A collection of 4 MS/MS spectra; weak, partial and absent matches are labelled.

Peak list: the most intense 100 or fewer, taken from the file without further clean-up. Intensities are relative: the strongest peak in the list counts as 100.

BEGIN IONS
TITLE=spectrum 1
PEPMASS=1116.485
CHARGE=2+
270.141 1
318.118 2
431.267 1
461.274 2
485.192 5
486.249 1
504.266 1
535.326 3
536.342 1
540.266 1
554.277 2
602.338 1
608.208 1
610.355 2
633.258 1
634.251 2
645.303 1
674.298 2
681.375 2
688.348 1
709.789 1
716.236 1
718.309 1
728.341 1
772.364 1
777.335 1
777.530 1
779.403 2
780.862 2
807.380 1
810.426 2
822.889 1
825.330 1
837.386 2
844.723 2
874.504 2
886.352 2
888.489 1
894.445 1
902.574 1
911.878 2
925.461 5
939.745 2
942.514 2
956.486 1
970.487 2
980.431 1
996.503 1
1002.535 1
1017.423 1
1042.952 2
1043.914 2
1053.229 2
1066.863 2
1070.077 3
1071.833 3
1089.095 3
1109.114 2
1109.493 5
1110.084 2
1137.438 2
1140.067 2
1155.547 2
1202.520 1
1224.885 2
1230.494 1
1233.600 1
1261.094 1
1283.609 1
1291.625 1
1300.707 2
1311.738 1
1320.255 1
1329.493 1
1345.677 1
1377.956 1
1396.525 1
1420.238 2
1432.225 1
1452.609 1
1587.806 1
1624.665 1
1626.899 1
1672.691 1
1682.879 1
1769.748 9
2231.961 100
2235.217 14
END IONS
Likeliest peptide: no peptide assigned

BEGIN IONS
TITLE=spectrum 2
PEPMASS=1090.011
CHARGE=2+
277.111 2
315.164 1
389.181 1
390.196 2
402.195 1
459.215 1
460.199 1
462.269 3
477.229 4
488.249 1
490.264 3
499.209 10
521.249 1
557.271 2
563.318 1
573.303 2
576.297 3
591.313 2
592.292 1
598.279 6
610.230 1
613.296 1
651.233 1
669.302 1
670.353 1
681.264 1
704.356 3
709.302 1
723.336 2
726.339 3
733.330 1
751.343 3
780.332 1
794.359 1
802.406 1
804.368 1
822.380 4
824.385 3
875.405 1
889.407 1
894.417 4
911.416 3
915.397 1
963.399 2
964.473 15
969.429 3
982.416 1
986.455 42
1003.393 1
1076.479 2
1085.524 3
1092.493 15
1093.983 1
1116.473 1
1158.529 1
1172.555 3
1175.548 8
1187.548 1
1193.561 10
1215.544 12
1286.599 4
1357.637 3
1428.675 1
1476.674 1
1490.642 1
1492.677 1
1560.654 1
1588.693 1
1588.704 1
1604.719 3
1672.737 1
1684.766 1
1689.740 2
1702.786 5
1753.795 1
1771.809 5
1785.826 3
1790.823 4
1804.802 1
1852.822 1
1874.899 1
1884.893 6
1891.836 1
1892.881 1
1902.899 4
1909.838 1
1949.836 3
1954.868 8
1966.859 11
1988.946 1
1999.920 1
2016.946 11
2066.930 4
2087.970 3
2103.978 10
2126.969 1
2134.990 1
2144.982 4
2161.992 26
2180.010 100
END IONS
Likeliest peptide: no confident match

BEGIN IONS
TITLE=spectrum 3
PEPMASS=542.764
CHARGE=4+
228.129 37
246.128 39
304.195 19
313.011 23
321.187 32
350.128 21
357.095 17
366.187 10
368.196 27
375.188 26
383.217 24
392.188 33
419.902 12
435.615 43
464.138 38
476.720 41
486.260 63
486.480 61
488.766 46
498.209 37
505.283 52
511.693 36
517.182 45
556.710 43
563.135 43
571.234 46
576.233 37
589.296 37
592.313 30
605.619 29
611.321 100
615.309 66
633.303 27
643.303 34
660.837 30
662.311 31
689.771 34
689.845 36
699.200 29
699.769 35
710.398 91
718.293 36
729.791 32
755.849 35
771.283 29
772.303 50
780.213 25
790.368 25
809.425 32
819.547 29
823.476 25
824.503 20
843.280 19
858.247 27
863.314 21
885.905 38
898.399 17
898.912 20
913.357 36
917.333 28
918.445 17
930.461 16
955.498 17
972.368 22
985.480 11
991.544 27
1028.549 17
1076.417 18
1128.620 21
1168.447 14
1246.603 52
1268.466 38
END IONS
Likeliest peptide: not identified

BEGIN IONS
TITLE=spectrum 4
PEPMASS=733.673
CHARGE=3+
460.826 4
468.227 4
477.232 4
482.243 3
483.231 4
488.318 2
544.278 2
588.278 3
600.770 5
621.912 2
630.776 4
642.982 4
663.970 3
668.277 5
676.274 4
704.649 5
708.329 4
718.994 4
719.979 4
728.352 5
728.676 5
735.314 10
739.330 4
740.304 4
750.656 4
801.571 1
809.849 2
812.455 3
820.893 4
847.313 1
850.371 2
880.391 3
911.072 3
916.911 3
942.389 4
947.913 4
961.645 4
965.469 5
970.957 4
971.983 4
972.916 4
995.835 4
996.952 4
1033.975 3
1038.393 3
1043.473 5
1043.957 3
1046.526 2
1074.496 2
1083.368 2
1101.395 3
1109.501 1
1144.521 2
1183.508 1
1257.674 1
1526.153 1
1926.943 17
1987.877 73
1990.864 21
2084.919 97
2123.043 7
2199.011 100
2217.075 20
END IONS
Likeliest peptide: unknown

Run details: In terms of species, the sample is from Mus musculus. Digestion: trypsin. MS instrument: timsTOF Pro. Note that fragments of known charge are reported as if singly charged.